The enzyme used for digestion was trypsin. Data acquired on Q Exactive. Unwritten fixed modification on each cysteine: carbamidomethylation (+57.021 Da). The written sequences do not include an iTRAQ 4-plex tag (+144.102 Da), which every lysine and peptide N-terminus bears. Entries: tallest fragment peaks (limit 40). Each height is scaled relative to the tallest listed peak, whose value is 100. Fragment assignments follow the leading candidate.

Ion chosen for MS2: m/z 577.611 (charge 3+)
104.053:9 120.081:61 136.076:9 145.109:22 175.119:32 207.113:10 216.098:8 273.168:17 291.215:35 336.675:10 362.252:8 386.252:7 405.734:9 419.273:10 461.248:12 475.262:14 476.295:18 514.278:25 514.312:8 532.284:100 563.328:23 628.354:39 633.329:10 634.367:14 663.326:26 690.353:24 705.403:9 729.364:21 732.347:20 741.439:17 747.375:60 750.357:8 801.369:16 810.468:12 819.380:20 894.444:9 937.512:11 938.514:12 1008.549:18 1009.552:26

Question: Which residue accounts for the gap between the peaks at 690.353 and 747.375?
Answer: With a residue mass of 57.021, glycine (G) matches the gap of 57.022.

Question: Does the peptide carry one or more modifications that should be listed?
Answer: The answer is no.

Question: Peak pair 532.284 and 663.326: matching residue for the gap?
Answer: The interval measures 131.042 and matches methionine (M), residue mass 131.040.

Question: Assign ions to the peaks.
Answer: y1 +R at 175.119; y5 at 475.262; y7 +TG at 633.329; y8 +G at 690.353; y9 +G at 747.375; y10 +F at 894.444; b1 +Q at 273.168; b3 +TS at 461.248; b4 +A at 532.284; b5 +M at 663.326; b6 +S at 750.357; y8-H2O++ at 336.675; y9-H2O at 729.364; b4-H2O at 514.278; b6-H2O at 732.347; b7-H2O at 819.380; internal GGT at 216.098; Imm-M at 104.053; Imm-F at 120.081; whole tag at 145.109

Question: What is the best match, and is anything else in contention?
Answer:
* QTSAMSSFGGTGGGSVR (prob. 0.99)

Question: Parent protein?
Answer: Keratin, type I cytoskeletal 19 (Krt19, P19001), residues 8 to 24.